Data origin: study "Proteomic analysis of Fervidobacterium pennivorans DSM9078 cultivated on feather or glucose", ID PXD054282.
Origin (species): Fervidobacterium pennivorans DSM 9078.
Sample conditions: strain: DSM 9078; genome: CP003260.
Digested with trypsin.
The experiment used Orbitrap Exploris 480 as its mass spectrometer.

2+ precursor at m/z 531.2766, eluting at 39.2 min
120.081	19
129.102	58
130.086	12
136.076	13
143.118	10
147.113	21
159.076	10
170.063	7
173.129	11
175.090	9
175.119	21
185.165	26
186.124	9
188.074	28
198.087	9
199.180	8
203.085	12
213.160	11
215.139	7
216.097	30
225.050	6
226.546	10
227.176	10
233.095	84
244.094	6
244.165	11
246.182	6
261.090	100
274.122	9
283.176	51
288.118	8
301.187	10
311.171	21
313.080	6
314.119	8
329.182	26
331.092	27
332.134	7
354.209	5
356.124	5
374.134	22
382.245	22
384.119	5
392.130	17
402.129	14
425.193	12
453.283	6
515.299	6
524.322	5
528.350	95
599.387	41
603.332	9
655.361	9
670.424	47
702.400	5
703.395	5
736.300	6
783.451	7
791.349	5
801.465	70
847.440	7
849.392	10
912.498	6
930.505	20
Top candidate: MEMAAPGKVK
How sure: firm
Competing matches: none found
Chemical formula: C45H80N12O13S2 | Calculated mass: 1060.5409 Da | Precursor mass error: -2.1 ppm | Share of listed intensity explained: 57% | Cleavages seen: 7 of 9 | Precursor neutral mass: 1060.539 Da | Specificity: one end was not made by the enzyme
Ion assignments:
261.090  b2
528.350  y5
233.095  a2
801.465  y8
129.102  y1-H2O
283.176  int. PGK
670.424  y7
599.387  y6
382.245  int. PGKV
147.113  y1
930.505  y9
392.130  b3
130.086  y1-NH3
203.085  int. MA
186.124  int. GK
175.090  int. MA-CO
274.122  int. MAA
912.498  y9-H2O
246.182  y2